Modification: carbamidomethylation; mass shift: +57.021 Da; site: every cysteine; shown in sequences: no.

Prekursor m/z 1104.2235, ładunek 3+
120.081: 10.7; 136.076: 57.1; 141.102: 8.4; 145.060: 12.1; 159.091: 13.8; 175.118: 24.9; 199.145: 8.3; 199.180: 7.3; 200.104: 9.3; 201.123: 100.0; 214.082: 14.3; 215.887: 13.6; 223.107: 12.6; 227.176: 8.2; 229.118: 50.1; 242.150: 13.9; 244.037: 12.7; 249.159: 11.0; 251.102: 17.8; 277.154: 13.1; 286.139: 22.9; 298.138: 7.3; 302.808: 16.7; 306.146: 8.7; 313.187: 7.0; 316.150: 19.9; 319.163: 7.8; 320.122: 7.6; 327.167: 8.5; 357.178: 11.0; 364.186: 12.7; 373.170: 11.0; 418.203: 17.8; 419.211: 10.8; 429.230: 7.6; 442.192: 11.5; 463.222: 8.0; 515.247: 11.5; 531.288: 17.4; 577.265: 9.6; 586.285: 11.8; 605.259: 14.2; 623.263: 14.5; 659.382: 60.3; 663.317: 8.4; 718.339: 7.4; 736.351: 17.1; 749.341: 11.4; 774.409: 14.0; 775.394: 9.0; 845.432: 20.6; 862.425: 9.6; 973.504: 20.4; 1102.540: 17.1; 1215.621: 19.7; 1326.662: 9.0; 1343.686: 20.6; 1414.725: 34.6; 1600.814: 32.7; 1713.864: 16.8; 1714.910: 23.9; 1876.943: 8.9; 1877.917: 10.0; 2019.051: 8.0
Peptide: DIGSSYLLSDLQAAYLWAQLEQADKINER
Confidence: 99%
Mods: none
Elemental formula: C147H228N38O49
Theoretical neutral mass: 3309.6517 Da
Backbone bonds with an ion: 20 of 28
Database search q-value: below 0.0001
From protein: dTDP-4-amino-4,6-dideoxygalactose transaminase (rffA, B4F1W4)
Position in protein: 228-256
Taxon: Proteus mirabilis
Observed mass: 3309.649 Da
Explained peaks: 175.12 (y_1) | 418.20 (y_3) | 531.29 (y_4) | 659.38 (y_5) | 774.41 (y_6) | 845.43 (y_7) | 973.50 (y_8) | 1102.54 (y_9) | 1215.62 (y_10) | 1343.69 (y_11) | 1414.73 (y_12) | 1600.81 (y_13) | 1713.86 (y_14) | 1876.94 (y_15) | 2019.05 (y_17) | 229.12 (b_2) | 286.14 (b_3) | 373.17 (b_4) | 623.26 (b_6) | 736.35 (b_7) | 1326.66 (y_11-NH3) | 442.19 (b_5-H2O) | 605.26 (b_6-H2O) | 718.34 (b_7-H2O) | 201.12 (a_2) | 145.06 (internal-GS) | 199.18 (internal-LL-CO) | 200.10 (internal-QA) | 223.11 (internal-SY-CO) | 227.18 (internal-LL) | 242.15 (internal-LQ) | 249.16 (internal-YL-CO) | 251.10 (internal-SY) | 277.15 (internal-YL) | 298.14 (internal-LSD-H2O) | 306.15 (internal-AAY) | 313.19 (internal-LQA) | 316.15 (internal-LSD) | 357.18 (internal-DLQ) | 364.19 (internal-SYL) | 429.23 (internal-LLSD) | 136.08 (imm. Y) | 159.09 (imm. W)

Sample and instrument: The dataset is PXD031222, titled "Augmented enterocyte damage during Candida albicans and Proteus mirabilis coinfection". Species listed for the study: Candida albicans and Proteus mirabilis HI4320. The sample: strain: HI4320; medium: KBM cell culture medium; treatment: none (unconditioned medium); time: 5 h. Proteins were proteolysed with trypsin. The instrument used was Q Exactive HF.